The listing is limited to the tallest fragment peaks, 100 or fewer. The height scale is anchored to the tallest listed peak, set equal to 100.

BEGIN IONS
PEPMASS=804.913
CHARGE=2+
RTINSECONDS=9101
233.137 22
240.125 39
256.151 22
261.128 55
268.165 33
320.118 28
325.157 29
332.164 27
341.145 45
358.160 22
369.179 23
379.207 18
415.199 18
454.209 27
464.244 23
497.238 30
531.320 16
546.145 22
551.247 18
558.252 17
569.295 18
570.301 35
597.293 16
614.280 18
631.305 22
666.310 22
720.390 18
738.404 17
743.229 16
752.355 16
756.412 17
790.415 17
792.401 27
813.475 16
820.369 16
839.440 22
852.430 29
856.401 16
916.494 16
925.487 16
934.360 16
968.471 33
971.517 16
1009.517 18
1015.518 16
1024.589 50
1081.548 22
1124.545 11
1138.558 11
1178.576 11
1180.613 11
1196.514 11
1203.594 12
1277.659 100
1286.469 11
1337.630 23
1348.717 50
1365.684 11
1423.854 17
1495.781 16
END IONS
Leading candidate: M(ox)IAPVLDEIAETYK
Confidence in the match: 0.90
Mods: oxidation on M1 | Elemental formula: C72H117N15O24S | Cleavages seen: 5 of 13 | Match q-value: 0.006 | Observed mass: 1607.811 Da
Interpreted peaks:
  261.13 b2
  268.17 b3-CH4SO
  332.16 b3
  358.16 int. LDE
  968.47 y8
  1081.55 y9
  1180.61 y10
  1277.66 y11
  1348.72 y12

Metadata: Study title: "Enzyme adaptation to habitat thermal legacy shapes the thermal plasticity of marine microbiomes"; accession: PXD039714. Conditions of this sample: organism: marine sediment microbial community; material: marine sediment proteome. The enzyme used for digestion was trypsin. The measurements were made on TripleTOF 5600.